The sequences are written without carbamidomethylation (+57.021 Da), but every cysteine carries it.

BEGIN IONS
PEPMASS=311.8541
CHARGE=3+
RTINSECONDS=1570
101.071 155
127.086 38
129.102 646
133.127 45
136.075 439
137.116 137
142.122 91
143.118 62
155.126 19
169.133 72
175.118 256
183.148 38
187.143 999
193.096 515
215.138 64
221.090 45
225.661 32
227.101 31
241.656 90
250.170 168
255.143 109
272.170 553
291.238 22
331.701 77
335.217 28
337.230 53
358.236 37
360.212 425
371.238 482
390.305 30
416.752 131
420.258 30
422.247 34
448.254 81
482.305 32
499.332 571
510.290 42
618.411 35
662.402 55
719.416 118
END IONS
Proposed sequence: TIGYKVPR, 99%
PTMs: none | Calculated monoisotopic mass: 932.5444 Da | Measured neutral mass: 932.540 Da | Stretches of unproven order: G3-Y4
Peak identities: {"187.143": "a2", "499.332": "y4", "272.170": "y2", "193.096": "int GY-28", "371.238": "y3", "136.075": "imm(Y)", "360.212": "y6^2+", "175.118": "y1", "250.170": "y4^2+", "416.752": "y7^2+", "719.416": "y6", "255.143": "y2-17", "241.656": "y4-17^2+", "448.254": "int GYKV", "215.138": "b2", "221.090": "int GY", "482.305": "y4-17"}

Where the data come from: The sample was obtained from Homo sapiens. Sample conditions: extract: whole proteome; method: triplex SILAC (light/medium/heavy), basic reversed-phase fractionation, Q Exactive; silac mix: light lenalidomide 1 uM, medium lenalidomide 10 uM, heavy DMSO; fraction: 23. Peptides were produced with trypsin as the protease. Acquired with HCD fragmentation.